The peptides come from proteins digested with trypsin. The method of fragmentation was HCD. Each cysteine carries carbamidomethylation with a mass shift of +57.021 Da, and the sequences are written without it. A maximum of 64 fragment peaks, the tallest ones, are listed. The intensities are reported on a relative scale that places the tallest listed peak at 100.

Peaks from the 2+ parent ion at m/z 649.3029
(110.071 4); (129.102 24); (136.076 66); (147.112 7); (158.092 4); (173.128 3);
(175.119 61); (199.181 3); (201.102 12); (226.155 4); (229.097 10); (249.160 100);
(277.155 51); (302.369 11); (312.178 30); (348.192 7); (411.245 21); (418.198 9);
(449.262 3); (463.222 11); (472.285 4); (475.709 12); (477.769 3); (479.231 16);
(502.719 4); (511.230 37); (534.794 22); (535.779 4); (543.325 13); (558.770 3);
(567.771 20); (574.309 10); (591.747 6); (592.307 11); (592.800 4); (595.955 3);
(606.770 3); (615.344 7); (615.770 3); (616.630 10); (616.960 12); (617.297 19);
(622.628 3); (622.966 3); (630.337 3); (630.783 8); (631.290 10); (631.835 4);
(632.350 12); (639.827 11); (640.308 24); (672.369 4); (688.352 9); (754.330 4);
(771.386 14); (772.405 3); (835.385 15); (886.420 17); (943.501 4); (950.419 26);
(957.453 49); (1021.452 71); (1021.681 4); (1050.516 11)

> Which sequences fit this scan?
YLADM(+15.99)NYVHR - almost certain, 99%

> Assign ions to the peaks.
110.07 (Imm-H), 136.08 (Imm-Y), 158.09 (y1-17), 175.12 (y1), 249.16 (a2), 277.16 (b2), 312.18 (y2), 348.19 (b3), 411.25 (y3), 418.20 (y6^2+), 463.22 (b4), 475.71 (y7^2+), 479.23 (y8-64^2+), 502.72 (y8-17^2+), 511.23 (y8^2+), 558.77 (y9-18^2+), 567.77 (y9^2+), 574.31 (y4), 688.35 (y5), 771.39 (y6-64), 835.39 (y6), 886.42 (y7-64), 950.42 (y7), 957.45 (y8-64), 1021.45 (y8)

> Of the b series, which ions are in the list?
b2, b3 and b4.

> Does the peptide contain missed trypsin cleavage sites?
It has none.